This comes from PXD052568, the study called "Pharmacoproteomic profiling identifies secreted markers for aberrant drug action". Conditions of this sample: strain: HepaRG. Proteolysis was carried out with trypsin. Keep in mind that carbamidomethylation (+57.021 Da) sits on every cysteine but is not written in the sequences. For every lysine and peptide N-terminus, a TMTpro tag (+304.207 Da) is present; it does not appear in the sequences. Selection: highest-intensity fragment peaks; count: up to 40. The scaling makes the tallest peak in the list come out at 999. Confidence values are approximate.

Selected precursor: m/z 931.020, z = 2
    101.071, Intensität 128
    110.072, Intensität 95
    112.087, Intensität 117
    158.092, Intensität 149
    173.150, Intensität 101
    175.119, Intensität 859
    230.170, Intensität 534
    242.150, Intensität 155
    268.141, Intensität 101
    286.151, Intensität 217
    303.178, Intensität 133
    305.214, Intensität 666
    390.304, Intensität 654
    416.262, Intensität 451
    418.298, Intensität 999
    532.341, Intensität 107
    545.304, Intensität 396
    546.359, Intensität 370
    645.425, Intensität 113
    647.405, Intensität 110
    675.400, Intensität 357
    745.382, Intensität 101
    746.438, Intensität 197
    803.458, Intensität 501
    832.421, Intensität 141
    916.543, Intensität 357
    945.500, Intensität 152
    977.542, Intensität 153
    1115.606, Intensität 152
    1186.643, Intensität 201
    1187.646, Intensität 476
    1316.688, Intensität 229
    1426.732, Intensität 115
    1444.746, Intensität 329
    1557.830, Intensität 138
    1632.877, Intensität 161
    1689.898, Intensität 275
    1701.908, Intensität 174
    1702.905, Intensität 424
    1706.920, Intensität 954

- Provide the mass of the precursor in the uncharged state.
  Taking the proton mass 1.00728 off the m/z and then multiplying by 2 gives 1860.025 Da.

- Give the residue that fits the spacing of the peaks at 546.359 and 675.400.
  Observed difference: 129.041. Matching residue: glutamate (E). Residue mass: 129.043.

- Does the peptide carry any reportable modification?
  None to report.

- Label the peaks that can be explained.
  175.119: y1 +R, 303.178: y2 +Q, 416.262: y3 +L, 545.304: y4 +E, 745.382: y6 +AE, 832.421: y7 +S, 945.500: y8 +L, 1115.606: y10 +GI, 1186.643: y11 +A, 418.298: b1 +L, 546.359: b2 +Q, 675.400: b3 +E, 746.438: b4 +A, 803.458: b5 +G, 916.543: b6 +I, 158.092: y1-NH3, 286.151: y2-NH3, 390.304: a1, 647.405: a3, 242.150: LQ internal, 101.071: Q immonium, 112.087: R-NH3 immonium, 305.214: whole tag

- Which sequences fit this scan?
  1. LQEAGILSAEELQR (prob. 99%)

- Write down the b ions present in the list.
  b1, b2, b3, b4, b5 and b6.

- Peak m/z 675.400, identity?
  m/z 675.400 is b3: the first 3 residues (LQE), charge 1+.

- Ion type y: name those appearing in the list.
  y1, y2, y3, y4, y6, y7, y8, y10 and y11.

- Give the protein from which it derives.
  Plectin (PLEC, Q15149), residues 2795 to 2808.